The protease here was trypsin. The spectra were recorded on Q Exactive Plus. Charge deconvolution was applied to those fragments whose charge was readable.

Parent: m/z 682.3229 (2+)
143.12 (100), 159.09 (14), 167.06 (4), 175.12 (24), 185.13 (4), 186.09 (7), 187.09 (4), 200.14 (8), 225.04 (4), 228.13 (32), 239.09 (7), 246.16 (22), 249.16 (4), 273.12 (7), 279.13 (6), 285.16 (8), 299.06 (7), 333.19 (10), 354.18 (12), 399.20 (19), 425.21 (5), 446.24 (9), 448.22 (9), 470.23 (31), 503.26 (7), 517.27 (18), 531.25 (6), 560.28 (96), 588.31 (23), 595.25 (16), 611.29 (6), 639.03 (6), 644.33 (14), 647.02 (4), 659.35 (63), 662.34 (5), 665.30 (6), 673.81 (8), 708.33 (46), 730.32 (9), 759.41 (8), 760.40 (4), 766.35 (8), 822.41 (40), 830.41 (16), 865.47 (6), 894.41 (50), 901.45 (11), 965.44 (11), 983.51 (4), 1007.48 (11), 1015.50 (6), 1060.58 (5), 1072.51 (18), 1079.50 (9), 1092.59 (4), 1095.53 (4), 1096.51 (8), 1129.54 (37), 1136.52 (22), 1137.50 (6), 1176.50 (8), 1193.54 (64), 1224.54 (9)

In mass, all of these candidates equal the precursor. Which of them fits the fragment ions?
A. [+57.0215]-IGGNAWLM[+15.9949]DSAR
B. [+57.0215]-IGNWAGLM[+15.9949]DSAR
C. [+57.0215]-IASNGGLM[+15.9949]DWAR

Answer: A, [+57.0215]-IGGNAWLM[+15.9949]DSAR.

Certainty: 85%
Labelled peaks: 175.12 -> y1, 246.16 -> y2, 333.19 -> y3, 448.22 -> y4, 595.25 -> y5, 708.33 -> y6, 894.41 -> y7, 965.44 -> y8, 1079.50 -> y9, 1136.52 -> y10, 1193.54 -> y11, 228.13 -> b2, 285.16 -> b3, 399.20 -> b4, 470.23 -> b5, 531.25 -> y5-64, 644.33 -> y6-64, 830.41 -> y7-64, 901.45 -> y8-64, 1072.51 -> y10-64, 1129.54 -> y11-64, 1176.50 -> y11-17, 143.12 -> a1, 200.14 -> a2, 673.81 -> parent-17^2, 186.09 -> internal-NA, 159.09 -> Imm-W